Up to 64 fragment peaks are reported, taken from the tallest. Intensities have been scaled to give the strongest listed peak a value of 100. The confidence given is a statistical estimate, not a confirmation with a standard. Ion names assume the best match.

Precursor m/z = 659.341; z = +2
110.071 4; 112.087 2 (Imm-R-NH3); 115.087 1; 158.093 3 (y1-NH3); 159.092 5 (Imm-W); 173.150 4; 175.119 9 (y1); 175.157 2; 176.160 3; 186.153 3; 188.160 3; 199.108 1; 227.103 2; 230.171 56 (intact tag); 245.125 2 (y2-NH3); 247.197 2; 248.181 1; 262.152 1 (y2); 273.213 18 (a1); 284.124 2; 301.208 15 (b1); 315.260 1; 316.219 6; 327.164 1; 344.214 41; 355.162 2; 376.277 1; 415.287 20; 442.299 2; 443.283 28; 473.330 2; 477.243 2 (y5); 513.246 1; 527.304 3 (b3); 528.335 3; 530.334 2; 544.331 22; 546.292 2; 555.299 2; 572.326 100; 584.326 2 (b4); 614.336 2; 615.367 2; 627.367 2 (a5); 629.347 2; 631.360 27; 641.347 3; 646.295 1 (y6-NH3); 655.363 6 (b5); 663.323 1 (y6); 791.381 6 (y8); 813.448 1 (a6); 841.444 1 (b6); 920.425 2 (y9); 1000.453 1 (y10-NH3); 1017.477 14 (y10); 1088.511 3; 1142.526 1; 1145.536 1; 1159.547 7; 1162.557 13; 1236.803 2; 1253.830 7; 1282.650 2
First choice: [TMT6plex]-APEGAWGGTSR
Estimated confidence: 99%
Next best: none close
PTMs: a TMT 6/10/11-plex tag on the N-terminus | Intensity explained: 31% | Bonds covered: 8 of 10 | Protein: TRIO and F-actin-binding protein (TRIOBP, Q9H2D6) | Position in protein: 1472-1482 | Protein's organism: Homo sapiens | Neutral mass: 1316.667 Da | Order taken from the database: G7-T9

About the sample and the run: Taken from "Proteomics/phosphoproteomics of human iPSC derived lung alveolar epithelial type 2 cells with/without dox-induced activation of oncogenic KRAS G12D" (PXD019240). Derived from Homo sapiens. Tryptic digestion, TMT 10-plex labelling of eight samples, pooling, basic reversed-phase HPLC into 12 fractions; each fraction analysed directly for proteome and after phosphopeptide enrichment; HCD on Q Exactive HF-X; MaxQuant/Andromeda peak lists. Recorded for this sample: strain: iPSC line with NKX2-1 GFP and SFTPC tdTomato reporters; material: iPSC-derived alveolar epithelial type 2 cells; genotype: doxycycline-inducible KRAS G12D in AAVS1; extract: whole proteome; tmt mix: doxycycline vs vehicle. The protease here was trypsin. Instrument for these spectra: Q Exactive HF-X. Charge deconvolution was applied to those fragments whose charge was readable.